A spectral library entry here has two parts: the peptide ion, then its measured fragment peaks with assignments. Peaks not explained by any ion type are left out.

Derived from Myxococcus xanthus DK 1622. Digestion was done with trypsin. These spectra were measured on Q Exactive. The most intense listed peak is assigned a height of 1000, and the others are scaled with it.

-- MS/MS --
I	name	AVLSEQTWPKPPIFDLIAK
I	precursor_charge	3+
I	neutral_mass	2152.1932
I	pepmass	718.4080
159.09|190 = immonium W,171.11|1000 = b_2,201.12|174 = y_2-NH3
211.14|38 = PI internal,212.10|40 = QT-H2O internal,217.08|38 = SE internal
218.15|325 = y_2,226.16|437 = PK internal,229.12|64 = DL internal
230.11|76 = QT internal,258.11|96 = EQ internal,284.20|126 = b_3
331.24|86 = y_3,345.14|116 = SEQ internal,412.23|67 = WPK internal
444.32|130 = y_4,446.19|113 = SEQT internal,458.23|84 = LSEQ internal
507.31|299 = y_9 2+,570.29|95 = PPIFD internal,619.88|37 = y_11 2+
712.92|79 = y_12 2+,827.46|96 = y_14 2+,892.00|138 = y_15 2+
916.55|67 = y_8,927.00|72 = y_16-NH3 2+,935.51|498 = y_16 2+
992.05|576 = y_17 2+,1013.60|642 = y_9,1238.75|644 = y_11
Estimated confidence: 99%

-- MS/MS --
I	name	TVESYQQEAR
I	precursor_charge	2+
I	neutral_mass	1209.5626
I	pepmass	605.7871
101.07|119 = immonium Q,112.09|98 = immonium R-NH3,136.08|130 = immonium Y
157.11|59 = y_1-H2O,158.09|63 = y_1-NH3,173.13|1000 = a_2
175.12|459 = y_1,201.12|316 = b_2,217.08|40 = ES internal
246.16|101 = y_2,503.26|47 = y_4,596.78|253 = parent-H2O 2+
631.31|104 = y_5,794.37|55 = y_6,881.42|176 = y_7
1010.46|392 = y_8
Estimated confidence: 99%